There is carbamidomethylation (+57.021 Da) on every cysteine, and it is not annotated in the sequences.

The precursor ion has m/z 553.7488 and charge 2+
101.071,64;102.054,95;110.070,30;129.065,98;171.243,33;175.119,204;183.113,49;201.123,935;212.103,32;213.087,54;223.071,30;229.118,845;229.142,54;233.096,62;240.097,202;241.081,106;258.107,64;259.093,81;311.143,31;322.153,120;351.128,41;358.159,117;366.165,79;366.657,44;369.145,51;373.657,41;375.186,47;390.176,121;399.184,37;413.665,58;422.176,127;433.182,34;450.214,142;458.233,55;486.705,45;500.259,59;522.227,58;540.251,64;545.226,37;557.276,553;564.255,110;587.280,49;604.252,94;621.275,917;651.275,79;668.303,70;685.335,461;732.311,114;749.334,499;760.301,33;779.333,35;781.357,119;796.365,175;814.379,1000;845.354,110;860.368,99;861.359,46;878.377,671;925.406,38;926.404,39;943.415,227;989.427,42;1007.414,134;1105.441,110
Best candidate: VEEQGNQM(ox)R, 0.99
Modified residues: oxidation on M8 | Theoretical neutral mass: 1105.4822 Da | Precursor mass error: +0.7 ppm | Matched intensity: 79% | Observed mass: 1105.483 Da
Peaks accounted for:
101.071,64 [imm Q];102.054,95 [imm E];110.070,30 [unassigned];129.065,98 [unassigned];171.243,33 [unassigned];175.119,204 [y(1)];183.113,49 [unassigned];201.123,935 [a(2)];212.103,32 [unassigned];213.087,54 [unassigned];223.071,30 [unassigned];229.118,845 [b(2)];229.142,54 [unassigned];233.096,62 [unassigned];240.097,202 [internal EQ-H2O];241.081,106 [internal EE-H2O];258.107,64 [internal EQ];259.093,81 [internal EE];311.143,31 [y(5)++];322.153,120 [y(2)];351.128,41 [unassigned];358.159,117 [b(3)];366.165,79 [unassigned];366.657,44 [y(6)-NH3++];369.145,51 [unassigned];373.657,41 [unassigned];375.186,47 [unassigned];390.176,121 [unassigned];399.184,37 [unassigned];413.665,58 [unassigned];422.176,127 [unassigned];433.182,34 [y(3)-NH3];450.214,142 [y(3)];458.233,55 [unassigned];486.705,45 [unassigned];500.259,59 [y(4)-CH4SO];522.227,58 [unassigned];540.251,64 [unassigned];545.226,37 [unassigned];557.276,553 [y(5)-CH4SO];564.255,110 [y(4)];587.280,49 [unassigned];604.252,94 [y(5)-NH3];621.275,917 [y(5)];651.275,79 [unassigned];668.303,70 [unassigned];685.335,461 [y(6)-CH4SO];732.311,114 [y(6)-NH3];749.334,499 [y(6)];760.301,33 [unassigned];779.333,35 [unassigned];781.357,119 [unassigned];796.365,175 [unassigned];814.379,1000 [y(7)-CH4SO];845.354,110 [unassigned];860.368,99 [y(7)-H2O];861.359,46 [y(7)-NH3];878.377,671 [y(7)];925.406,38 [unassigned];926.404,39 [unassigned];943.415,227 [y(8)-CH4SO];989.427,42 [unassigned];1007.414,134 [y(8)];1105.441,110 [unassigned]

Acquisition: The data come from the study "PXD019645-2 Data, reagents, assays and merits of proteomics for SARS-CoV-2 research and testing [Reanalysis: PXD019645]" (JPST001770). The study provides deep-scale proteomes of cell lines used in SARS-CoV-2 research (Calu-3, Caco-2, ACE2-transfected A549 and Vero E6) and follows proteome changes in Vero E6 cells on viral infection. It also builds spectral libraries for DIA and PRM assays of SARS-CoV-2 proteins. Proteolysis: trypsin. The data come from Orbitrap Fusion Lumos.